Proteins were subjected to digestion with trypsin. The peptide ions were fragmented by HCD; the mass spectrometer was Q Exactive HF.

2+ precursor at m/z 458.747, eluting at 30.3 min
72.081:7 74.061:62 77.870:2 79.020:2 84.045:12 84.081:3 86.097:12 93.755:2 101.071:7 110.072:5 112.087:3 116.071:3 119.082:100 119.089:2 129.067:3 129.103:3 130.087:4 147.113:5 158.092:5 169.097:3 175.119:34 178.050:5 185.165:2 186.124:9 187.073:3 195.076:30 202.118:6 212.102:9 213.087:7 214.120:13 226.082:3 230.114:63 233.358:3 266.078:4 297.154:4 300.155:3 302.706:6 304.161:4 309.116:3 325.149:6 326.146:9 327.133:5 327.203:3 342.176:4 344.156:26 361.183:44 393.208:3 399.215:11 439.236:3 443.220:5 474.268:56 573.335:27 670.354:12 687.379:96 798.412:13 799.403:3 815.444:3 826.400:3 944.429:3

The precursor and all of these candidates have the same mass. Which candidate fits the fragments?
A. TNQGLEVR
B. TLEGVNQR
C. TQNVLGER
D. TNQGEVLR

C; TQNVLGER. Totals of matched b and y ions: 4 for A, 2 for B, 10 for C and 4 for D.

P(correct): 99%
Peak assignments: 175.119 -> y1; 304.161 -> y2; 361.183 -> y3; 474.268 -> y4; 573.335 -> y5; 687.379 -> y6; 815.444 -> y7; 230.114 -> b2; 344.156 -> b3; 443.220 -> b4; 158.092 -> y1-NH3; 670.354 -> y6-NH3; 798.412 -> y7-NH3; 399.215 -> y7-H2O++; 212.102 -> b2-H2O; 213.087 -> b2-NH3; 326.146 -> b3-H2O; 327.133 -> b3-NH3; 74.061 -> a1; 202.118 -> a2; 186.124 -> int NV-CO; 187.073 -> int GE; 214.120 -> int NV; 300.155 -> int LGE; 327.203 -> int NVL; 342.176 -> int QNV; 72.081 -> Imm-V; 84.045 -> Imm-E-H2O; 86.097 -> Imm-L/I; 101.071 -> Imm-Q; 112.087 -> Imm-R-NH3